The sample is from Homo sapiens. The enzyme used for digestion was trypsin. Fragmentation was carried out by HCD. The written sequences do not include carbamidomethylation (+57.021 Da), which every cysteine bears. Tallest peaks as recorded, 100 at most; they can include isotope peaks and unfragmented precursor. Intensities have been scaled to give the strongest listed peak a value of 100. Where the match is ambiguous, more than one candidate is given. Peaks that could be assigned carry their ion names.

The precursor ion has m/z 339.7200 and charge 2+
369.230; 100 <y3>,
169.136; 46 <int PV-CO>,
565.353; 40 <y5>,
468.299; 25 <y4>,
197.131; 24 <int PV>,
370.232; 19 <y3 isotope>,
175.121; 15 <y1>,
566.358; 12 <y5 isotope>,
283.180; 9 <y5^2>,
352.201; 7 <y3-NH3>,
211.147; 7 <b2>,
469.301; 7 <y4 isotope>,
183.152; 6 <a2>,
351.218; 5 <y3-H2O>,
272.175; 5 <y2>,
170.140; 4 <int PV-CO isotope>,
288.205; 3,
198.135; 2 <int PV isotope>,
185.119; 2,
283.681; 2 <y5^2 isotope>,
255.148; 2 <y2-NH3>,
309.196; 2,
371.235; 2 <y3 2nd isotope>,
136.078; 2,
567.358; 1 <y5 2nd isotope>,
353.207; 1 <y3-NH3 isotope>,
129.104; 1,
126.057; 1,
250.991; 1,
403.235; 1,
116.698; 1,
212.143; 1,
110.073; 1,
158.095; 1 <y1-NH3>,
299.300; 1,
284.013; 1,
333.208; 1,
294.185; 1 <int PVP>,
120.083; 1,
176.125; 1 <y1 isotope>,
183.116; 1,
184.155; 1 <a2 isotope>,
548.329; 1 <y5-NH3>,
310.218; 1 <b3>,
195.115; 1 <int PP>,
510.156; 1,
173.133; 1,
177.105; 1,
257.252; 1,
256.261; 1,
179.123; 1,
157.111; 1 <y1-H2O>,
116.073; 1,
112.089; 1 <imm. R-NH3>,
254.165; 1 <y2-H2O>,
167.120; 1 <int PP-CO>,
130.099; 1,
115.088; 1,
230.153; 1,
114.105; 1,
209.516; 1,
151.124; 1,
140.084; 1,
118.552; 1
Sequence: IPVPPR
Estimated confidence: 98%
Other contenders: n/a
Modifications: none
Chemical formula: C32H55N9O7
Error: +4.4 ppm
Intensity explained: 95%
Bonds covered: 5 of 5
Measured neutral mass: 677.425 Da
Order taken from the database: none